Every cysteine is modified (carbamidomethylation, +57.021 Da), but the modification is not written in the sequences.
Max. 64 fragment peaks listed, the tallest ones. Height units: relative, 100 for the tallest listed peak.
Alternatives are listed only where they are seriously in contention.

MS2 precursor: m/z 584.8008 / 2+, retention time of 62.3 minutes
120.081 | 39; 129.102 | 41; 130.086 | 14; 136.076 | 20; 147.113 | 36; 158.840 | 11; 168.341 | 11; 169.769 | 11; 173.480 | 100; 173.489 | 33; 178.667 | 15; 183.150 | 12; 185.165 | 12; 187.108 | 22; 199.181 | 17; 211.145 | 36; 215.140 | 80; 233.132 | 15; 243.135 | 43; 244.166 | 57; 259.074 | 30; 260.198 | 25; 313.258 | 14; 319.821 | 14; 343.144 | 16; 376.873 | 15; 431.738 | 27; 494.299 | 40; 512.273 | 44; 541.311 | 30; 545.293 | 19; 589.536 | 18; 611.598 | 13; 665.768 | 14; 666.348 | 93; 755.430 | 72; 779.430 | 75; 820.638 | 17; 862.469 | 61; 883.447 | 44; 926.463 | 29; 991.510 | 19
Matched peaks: 120.08 immonium F | 129.10 y1-18 | 130.09 y1-17 | 147.11 y1 | 215.14 a2 | 243.14 b2 | 260.20 y2 | 494.30 y4 | 666.35 y6 | 779.43 y7 | 862.47 y8-64 | 926.46 y8 | 991.51 y9-64
First choice: LEM(+15.99)LGDSFLK
Assignment confidence: near certain
Mods: oxidation on M3
Molecular formula: C52H85N11O17S
Error: +2.1 ppm
Explained intensity: 44%
Protein: Endoribonuclease Dicer (DICER1, Q9UPY3)
Taxon: Homo sapiens

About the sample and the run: The sample derives from Homo sapiens. Sample conditions: strain: HEK293 (PKR suppressed); material: cells; time: 48 h after transfection; extract: GFP-Trap pull-down, tryptic digest. The enzyme used for digestion was trypsin. MS/MS acquired on Orbitrap Fusion.